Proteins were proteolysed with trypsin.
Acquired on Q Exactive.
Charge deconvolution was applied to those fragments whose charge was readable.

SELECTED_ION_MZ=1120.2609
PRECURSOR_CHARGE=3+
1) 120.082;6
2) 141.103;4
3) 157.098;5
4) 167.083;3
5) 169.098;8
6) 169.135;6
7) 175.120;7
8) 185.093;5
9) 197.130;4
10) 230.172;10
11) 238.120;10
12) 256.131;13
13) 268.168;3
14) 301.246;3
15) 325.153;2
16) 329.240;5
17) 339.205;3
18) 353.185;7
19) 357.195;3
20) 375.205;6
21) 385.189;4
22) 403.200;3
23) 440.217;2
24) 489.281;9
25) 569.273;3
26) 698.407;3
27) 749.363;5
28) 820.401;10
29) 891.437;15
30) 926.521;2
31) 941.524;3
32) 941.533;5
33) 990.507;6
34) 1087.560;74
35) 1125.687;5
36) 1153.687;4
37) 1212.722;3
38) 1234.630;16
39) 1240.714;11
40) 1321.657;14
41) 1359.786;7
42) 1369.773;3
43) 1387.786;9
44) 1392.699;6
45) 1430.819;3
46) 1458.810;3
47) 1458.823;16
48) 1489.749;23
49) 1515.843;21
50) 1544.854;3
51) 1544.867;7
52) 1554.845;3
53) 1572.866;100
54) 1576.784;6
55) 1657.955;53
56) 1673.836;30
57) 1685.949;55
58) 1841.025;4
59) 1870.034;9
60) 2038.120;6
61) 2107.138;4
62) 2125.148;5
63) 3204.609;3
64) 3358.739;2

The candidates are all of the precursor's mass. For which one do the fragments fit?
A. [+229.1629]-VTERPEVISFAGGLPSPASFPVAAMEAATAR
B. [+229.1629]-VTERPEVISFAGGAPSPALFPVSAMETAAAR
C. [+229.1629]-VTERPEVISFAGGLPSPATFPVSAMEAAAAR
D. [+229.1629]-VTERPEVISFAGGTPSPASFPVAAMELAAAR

Answer: A, [+229.1629]-VTERPEVISFAGGLPSPASFPVAAMEAATAR. b and y ions with a match: 25 for A, 12 for B, 17 for C and 9 for D.

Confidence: 99%
Annotation: 120.08 [imm(F)] | 141.10 [int. PA-CO] | 157.10 [int. PS-CO] | 167.08 [int. PS-H2O] | 169.10 [int. PA] | 169.14 [int. PV-CO] | 175.12 [y1] | 185.09 [int. PS] | 197.13 [int. PV] | 230.17 [cleaved tag] | 238.12 [int. SPA-H2O] | 256.13 [int. SPA] | 268.17 [int. GLP] | 301.25 [a1] | 329.24 [b1] | 339.21 [int. PVAA] | 353.19 [int. PSPA] | 403.20 [int. PASF] | 440.22 [int. PSPAS] | 489.28 [y5] | 698.41 [b4-NH3] | 749.36 [y7] | 820.40 [y8] | 891.44 [y9] | 926.52 [b16-H2O 2+] | 941.52 [b6] | 990.51 [y10] | 1087.56 [y11] | 1125.69 [a8] | 1153.69 [b8] | 1212.72 [a9] | 1234.63 [y12] | 1240.71 [b9] | 1321.66 [y13] | 1359.79 [a10] | 1369.77 [b10-H2O] | 1387.79 [b10] | 1392.70 [y14] | 1430.82 [a11] | 1458.81 [b11] | 1489.75 [y15] | 1515.84 [b12] | 1544.87 [a13] | 1554.85 [b13-H2O] | 1572.87 [b13] | 1576.78 [y16] | 1657.96 [a14] | 1673.84 [y17] | 1685.95 [b14] | 1870.03 [b16] | 2038.12 [b18] | 2107.14 [b19-H2O] | 2125.15 [b19]